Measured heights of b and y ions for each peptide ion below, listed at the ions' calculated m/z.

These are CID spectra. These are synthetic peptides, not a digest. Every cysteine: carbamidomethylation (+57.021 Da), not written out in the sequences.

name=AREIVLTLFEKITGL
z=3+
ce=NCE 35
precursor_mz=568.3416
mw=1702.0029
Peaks
1021.59;2 = y9
920.55;5 = y8
896.56;6 = b8
807.46;36 = y7
786.46;31 = b14^2
783.47;6 = b7
757.95;100 = b13^2
738.44;2 = y13^2
707.43;48 = b12^2
682.42;4 = b6
660.39;15 = y6
650.88;3 = b11^2
586.84;3 = b10^2
531.35;8 = y5
522.32;14 = b9^2
511.30;13 = y9^2
470.27;2 = b4
460.78;6 = y8^2
448.78;19 = b8^2
404.23;12 = y7^2
403.26;2 = y4
392.24;4 = b7^2
341.72;3 = b6^2
290.17;8 = y3
189.12;6 = y2
//

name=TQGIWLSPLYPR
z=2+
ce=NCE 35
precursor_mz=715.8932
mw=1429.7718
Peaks
1256.67;2 = b11
1201.67;29 = y10
1159.61;42 = b10
1144.65;4 = y9
1031.57;100 = y8
996.55;6 = b9
845.49;45 = y7
786.41;15 = b7
732.40;93 = y6
699.38;38 = b6
665.37;3 = y11^2
645.37;59 = y5
586.30;15 = b5
572.83;3 = y9^2
548.32;1 = y4
516.29;1 = y8^2
435.24;9 = y3
400.22;19 = b4
287.14;13 = b3
272.17;28 = y2
230.11;10 = b2
//

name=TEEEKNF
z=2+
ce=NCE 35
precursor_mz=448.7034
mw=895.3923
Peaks
795.35;2 = y6
731.32;16 = b6
666.31;100 = y5
617.28;6 = b5
537.27;13 = y4
489.18;3 = b4
408.22;10 = y3
398.18;2 = y6^2
366.16;5 = b6^2
360.14;10 = b3
333.66;4 = y5^2
280.13;4 = y2
231.10;58 = b2
166.09;10 = y1
//

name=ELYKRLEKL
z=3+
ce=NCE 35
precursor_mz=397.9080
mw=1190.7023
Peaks
530.81;100 = b8^2
475.30;14 = y7^2
466.76;6 = b7^2
393.76;3 = y6^2
389.24;2 = y3
329.72;5 = y5^2
260.20;1 = y2
132.10;2 = y1
//

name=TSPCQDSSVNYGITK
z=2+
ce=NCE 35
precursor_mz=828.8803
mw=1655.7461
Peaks
1211.59;2 = y11
1083.53;3 = y10
968.50;3 = y9
881.47;2 = y8
794.44;1 = y7
778.36;1 = y14^2
734.84;100 = y13^2
695.37;3 = y6
581.33;1 = y5
418.27;2 = y4
//

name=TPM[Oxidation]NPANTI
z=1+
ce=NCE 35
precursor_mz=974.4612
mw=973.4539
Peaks
873.41;17 = y8
843.37;49 = b8
776.36;32 = y7
742.32;100 = b7
629.33;42 = y6
628.28;36 = b6
557.24;7 = b5
515.28;84 = y5
460.19;52 = b4
347.19;5 = y3
346.14;3 = b3
//

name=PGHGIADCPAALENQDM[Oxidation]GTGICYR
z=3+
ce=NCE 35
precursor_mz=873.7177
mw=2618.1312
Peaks
1572.68;2 = y13
1459.59;10 = y12
1403.64;2 = b14
1330.55;22 = y11
1289.59;20 = b13
1223.02;5 = b23^2
1216.51;10 = y10
1164.51;5 = y21^2
1160.55;18 = b12
1141.49;18 = b22^2
1088.45;38 = y9
1079.45;8 = y19^2
1061.47;58 = b21^2
1047.47;35 = b11
1043.93;8 = y18^2
1004.93;10 = b20^2
986.42;27 = y17^2
976.43;30 = b10
973.42;25 = y8
925.89;8 = b18^2
906.41;18 = y16^2
897.38;15 = b17^2
857.88;10 = y15^2
826.39;40 = y7
823.86;32 = b16^2
822.36;8 = y14^2
808.34;27 = b8
786.84;20 = y13^2
769.37;18 = y6
766.35;27 = b15^2
730.30;10 = y12^2
702.32;12 = b14^2
668.32;40 = y5
665.78;15 = y11^2
648.31;32 = b7
645.30;22 = b13^2
611.30;12 = y4
608.76;5 = y10^2
580.78;8 = b12^2
544.73;2 = y9^2
533.28;12 = b6
524.24;30 = b11^2
498.21;100 = y3
488.72;8 = b10^2
487.22;2 = y8^2
462.25;10 = b5
453.20;5 = b9^2
338.18;8 = y2
//

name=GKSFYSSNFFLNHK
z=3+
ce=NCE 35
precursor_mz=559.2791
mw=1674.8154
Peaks
1093.54;2 = y9
1018.46;2 = b9
1006.51;1 = y8
919.48;1 = y7
871.39;4 = b8
805.44;5 = y6
765.36;4 = b13^2
757.35;3 = b7
745.86;100 = y12^2
702.34;21 = y11^2
670.32;2 = b6
658.37;18 = y5
628.81;13 = y10^2
583.29;2 = b5
511.30;13 = y4
509.74;2 = b9^2
503.76;2 = y8^2
460.24;2 = y7^2
420.22;2 = b4
403.22;3 = y6^2
398.21;6 = y3
329.69;3 = y5^2
284.17;1 = y2
186.12;7 = b2
//

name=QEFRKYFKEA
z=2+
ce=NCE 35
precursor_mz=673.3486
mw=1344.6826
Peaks
1127.60;7 = b8
1088.59;9 = y8
999.50;24 = b7
852.44;15 = b6
785.42;4 = y6
689.37;13 = b5
657.32;13 = y5
628.82;56 = b9^2
609.32;9 = y9^2
564.30;100 = b8^2
561.28;4 = b4
544.80;33 = y8^2
500.26;11 = b7^2
494.26;11 = y4
471.26;7 = y7^2
426.72;4 = b6^2
405.18;6 = b3
347.19;13 = y3
345.19;4 = b5^2
329.17;7 = y5^2
258.11;4 = b2
//